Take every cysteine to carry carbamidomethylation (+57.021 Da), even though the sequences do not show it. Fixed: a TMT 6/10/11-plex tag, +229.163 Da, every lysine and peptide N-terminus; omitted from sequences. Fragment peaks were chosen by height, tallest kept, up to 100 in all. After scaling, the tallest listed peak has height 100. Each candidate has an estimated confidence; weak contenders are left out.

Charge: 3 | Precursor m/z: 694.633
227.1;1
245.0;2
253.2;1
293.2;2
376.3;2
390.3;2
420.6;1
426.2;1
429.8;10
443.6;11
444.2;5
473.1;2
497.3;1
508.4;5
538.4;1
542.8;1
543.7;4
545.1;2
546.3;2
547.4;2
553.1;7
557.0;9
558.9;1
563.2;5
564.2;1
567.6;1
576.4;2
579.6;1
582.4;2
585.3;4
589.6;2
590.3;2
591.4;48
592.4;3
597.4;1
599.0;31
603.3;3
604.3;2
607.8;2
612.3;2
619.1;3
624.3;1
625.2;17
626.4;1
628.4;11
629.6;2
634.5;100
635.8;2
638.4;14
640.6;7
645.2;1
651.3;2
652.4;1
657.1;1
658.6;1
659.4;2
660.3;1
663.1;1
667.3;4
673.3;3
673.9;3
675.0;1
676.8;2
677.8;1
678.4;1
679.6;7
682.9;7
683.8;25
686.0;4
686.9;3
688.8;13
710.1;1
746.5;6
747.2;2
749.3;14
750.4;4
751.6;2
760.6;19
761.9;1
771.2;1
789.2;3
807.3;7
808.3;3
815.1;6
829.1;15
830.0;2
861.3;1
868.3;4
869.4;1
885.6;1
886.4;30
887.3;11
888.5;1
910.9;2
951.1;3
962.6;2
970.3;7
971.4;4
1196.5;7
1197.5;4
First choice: MWSDHPEYPFHDEY
How sure: 0.99
Elemental formula: C94[13C]4H125N20[15N]O28S
Explained intensity: 62%
Cleavages seen: 8 of 13
Taxon: Rattus norvegicus
Measured neutral mass: 2080.877 Da
Cleavage: one end was not made by the enzyme
Annotation: 634.5 = b13^3, 591.4 = b12^3, 599.0 = y9^2, 886.4 = b5 or b12^2, 760.6 = b10^2, 829.1 = b11^2, 638.4 = b8^2, 749.3 = b4, 688.8 = prec-H2O^3, 443.6 = b5^2, 628.4 = b13-H2O^3, 557.0 = b7^2, 1196.5 = y9, 807.3 = y6, 970.3 = y7, 563.2 = y4, 750.4 = b4 13C, 1197.5 = y9 13C, 971.4 = y7 13C, 868.3 = b5-H2O, 667.3 = y10^2, 808.3 = y6 13C, 564.2 = y4 13C, 869.4 = b5-H2O 13C

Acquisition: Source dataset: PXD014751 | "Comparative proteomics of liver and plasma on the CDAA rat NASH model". Sample from Rattus norvegicus. Recorded for this sample: strain: Han Wistar (RjHan:WI); time: 12 weeks on diet; diet: CDAA and CSAA animals mixed in one TMT plex. Peptides were produced with trypsin as the protease. MS/MS on Orbitrap Fusion Lumos, fragmentation by CID. The fragment scans are low resolution (about ±0.5 m/z).